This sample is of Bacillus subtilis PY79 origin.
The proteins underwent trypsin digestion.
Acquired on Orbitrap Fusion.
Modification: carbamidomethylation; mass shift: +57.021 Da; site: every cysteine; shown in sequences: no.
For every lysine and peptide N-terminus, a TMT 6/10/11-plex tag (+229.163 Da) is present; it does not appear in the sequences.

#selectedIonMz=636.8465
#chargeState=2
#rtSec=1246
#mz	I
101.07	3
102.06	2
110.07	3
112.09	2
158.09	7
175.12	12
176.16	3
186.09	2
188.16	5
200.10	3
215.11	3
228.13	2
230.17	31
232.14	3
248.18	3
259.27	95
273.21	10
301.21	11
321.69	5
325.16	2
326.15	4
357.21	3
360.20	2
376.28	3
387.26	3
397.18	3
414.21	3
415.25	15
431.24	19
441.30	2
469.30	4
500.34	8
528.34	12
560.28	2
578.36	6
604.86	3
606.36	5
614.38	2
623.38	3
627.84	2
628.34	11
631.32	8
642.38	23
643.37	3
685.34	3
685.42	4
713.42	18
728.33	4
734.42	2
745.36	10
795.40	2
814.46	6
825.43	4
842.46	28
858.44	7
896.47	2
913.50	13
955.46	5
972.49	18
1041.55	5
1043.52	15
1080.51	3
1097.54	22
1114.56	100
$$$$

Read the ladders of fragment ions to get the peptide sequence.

The uncharged mass of the precursor at m/z 636.8465 (2+) is 1271.678 Da.

y series, read from the C-terminus, beginning at water plus a proton (19.018):
y1 175.12: +156.10 = R
y2 232.14: +57.02 = G
y3 360.20: +128.06 = Q
y4 431.24: +71.04 = A
y5 560.28: +129.04 = E
y6 631.32: +71.04 = A
y7 745.36: +114.04 = N
y8 858.44: +113.08 = L/I
y9 972.49: +114.05 = N
Final y -> MH+: 300.20 = A with the terminal +229.16

b-ion series, N-terminus onward, starting at 1.007 (a proton):
b1 301.21: +300.20 = A with the terminal +229.16
b2 415.25: +114.04 = N
b3 528.34: +113.09 = L/I
b4 642.38: +114.04 = N
b5 713.42: +71.04 = A
b6 842.46: +129.04 = E
b7 913.50: +71.04 = A
b8 1041.55: +128.05 = Q
Interval from the last b ion to the full peptide (MH+ less H2O): 213.13 = a gap that fits G + R, or N + V (order open)

The peptide that matches is ANLNAEAQGR, with a calculated mass of 1271.679 Da. The mass differences alone cannot distinguish L from I.

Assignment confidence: near certain
Ions assigned: immonium Q at 101.07; immonium E at 102.06; immonium R-NH3 at 112.09; y1-NH3 at 158.09; y1 at 175.12; internal NA at 186.09; internal AQ at 200.10; y2-NH3 at 215.11; internal NL at 228.13; intact tag at 230.17; y2 at 232.14; a1 at 273.21; b1 at 301.21; y3 at 360.20; a2 at 387.26; y4-NH3 at 414.21; b2 at 415.25; y4 at 431.24; a3 at 500.34; b3 at 528.34; y5 at 560.28; a4 at 614.38; precursor-H2O++ at 627.84; precursor-NH3++ at 628.34; y6 at 631.32; b4 at 642.38; a5 at 685.42; b5 at 713.42; y7-NH3 at 728.33; y7 at 745.36; a6 at 814.46; b6-NH3 at 825.43; b6 at 842.46; y8 at 858.44; b7-NH3 at 896.47; b7 at 913.50; y9-NH3 at 955.46; y9 at 972.49; b8 at 1041.55